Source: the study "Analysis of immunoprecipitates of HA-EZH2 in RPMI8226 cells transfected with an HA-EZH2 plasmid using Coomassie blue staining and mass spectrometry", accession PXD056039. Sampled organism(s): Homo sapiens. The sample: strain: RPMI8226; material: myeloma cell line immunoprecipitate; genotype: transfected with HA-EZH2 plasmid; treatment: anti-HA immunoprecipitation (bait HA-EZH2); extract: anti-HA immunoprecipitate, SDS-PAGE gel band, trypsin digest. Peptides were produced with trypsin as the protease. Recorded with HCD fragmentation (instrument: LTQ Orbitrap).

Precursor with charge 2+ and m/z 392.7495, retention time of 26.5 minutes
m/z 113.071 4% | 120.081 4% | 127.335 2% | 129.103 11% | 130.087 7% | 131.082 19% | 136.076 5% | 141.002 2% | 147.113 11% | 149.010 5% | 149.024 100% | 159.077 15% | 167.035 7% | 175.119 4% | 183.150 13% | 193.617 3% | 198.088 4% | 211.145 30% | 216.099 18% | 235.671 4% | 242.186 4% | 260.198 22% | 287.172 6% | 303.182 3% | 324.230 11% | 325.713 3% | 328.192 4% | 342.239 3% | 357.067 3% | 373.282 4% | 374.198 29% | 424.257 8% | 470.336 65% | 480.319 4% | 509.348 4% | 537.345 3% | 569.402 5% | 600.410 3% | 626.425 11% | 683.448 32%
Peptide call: TGGVPLIK 0.99
Modified residues: none
Calculated mass: 783.4854 Da
Precursor error: -1.3 ppm
Matched intensity: 58%
Backbone bonds with an ion: 7 of 7
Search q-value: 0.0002
Matched peaks:
y1-18	129.10
y1-17	130.09
a2	131.08
y1	147.11
b2	159.08
PL-28 internal	183.15
b3-18	198.09
PL internal	211.15
b3	216.10
y4^2	235.67
y2-18	242.19
y2	260.20
PLI internal	324.23
y3	373.28
y4	470.34
y5	569.40
y6	626.43
y7	683.45